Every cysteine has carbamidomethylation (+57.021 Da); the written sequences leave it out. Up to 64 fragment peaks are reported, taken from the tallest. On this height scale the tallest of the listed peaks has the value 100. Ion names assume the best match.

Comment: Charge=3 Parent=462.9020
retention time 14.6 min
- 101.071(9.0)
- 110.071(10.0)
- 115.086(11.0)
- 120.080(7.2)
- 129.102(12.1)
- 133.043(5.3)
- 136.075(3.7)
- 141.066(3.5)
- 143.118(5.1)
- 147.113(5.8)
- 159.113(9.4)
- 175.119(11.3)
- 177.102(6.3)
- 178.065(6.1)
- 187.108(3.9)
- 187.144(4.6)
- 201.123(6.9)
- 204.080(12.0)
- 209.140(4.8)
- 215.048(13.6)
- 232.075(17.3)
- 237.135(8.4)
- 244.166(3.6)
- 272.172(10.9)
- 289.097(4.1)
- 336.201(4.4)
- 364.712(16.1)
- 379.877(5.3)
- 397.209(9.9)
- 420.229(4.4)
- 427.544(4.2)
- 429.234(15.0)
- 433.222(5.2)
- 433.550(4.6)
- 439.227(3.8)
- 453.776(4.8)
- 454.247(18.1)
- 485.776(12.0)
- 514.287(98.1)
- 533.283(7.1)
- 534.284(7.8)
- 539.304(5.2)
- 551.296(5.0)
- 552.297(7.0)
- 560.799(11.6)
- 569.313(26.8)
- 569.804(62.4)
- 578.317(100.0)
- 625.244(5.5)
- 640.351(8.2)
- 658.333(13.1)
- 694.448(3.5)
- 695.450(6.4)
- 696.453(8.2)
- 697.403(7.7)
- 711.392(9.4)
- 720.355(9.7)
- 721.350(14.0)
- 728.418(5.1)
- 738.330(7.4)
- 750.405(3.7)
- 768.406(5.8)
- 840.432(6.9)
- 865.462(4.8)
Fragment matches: 175.119 = y1; 272.172 = y2; 728.418 = y6; 364.712 = y6^2; 429.234 = y7^2; 485.776 = y8^2; 514.287 = y9^2; 578.317 = y10^2; 658.333 = y11^2; 232.075 = b2; 539.304 = y4-NH3; 640.351 = y5-NH3; 711.392 = y6-NH3; 840.432 = y7-NH3; 420.229 = y7-H2O^2; 569.313 = y10-H2O^2; 569.804 = y10-NH3^2; 204.080 = a2; 289.097 = int(CQ); 101.071 = immonium Q; 133.043 = immonium C(cam)
Candidate peptides:
  ACQGLEATQRPR - near certain, 99%
Modified residues: only the fixed ones
Molecular formula: C55H95N21O19S
Calculated mass: 1385.6834 Da
Precursor mass error: +0.6 ppm
Explained intensity: 60%
Protein: Pre-mRNA processing factor PRP3 (TGME49_219790, S8EQT4)
Observed mass: 1385.684 Da

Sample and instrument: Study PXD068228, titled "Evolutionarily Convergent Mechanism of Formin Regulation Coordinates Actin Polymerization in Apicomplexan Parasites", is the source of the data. Taxonomy: Toxoplasma gondii ME49. Protein cleavage by trypsin. Analysis was carried out on Orbitrap Eclipse.